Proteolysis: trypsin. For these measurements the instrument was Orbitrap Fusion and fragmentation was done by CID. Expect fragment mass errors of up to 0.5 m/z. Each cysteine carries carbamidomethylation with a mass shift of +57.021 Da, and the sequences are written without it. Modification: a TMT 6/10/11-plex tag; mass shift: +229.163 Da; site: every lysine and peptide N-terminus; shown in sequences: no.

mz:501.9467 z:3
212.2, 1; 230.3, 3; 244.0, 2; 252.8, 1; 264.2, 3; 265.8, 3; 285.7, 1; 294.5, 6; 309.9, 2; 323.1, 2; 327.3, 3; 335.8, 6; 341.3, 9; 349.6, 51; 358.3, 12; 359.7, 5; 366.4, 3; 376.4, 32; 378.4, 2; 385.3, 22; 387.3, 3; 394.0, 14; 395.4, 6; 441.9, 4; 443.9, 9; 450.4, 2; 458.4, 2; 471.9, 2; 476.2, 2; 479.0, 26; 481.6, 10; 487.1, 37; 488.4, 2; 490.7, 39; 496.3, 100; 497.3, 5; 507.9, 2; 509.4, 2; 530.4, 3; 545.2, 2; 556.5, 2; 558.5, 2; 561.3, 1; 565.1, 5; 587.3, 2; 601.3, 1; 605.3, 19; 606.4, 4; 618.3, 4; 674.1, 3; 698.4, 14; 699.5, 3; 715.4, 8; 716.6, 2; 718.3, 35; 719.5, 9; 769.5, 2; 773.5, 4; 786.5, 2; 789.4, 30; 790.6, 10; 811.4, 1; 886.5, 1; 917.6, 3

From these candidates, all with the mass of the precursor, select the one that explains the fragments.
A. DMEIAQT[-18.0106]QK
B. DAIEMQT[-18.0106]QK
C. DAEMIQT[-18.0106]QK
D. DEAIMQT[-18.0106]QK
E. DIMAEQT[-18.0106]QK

Result: A, DMEIAQT[-18.0106]QK. Matched b and y ions per candidate: 14 for A, 10 for B, 9 for C, 9 for D and 9 for E.

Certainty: good, 90%
Identified fragments:
496.3  parent-H2O³⁺
718.3  b4
376.4  y1
789.4  b5
605.3  b3
698.4  y4-NH3
394.0  y5²⁺
358.3  y4²⁺ or y1-H2O
790.6  b5 iso1
719.5  b4 iso1
715.4  y4
395.4  b5²⁺
359.7  b4²⁺
606.4  b3 iso1
699.5  y4-NH3 iso1
917.6  b6
786.5  y5
716.6  y4 iso1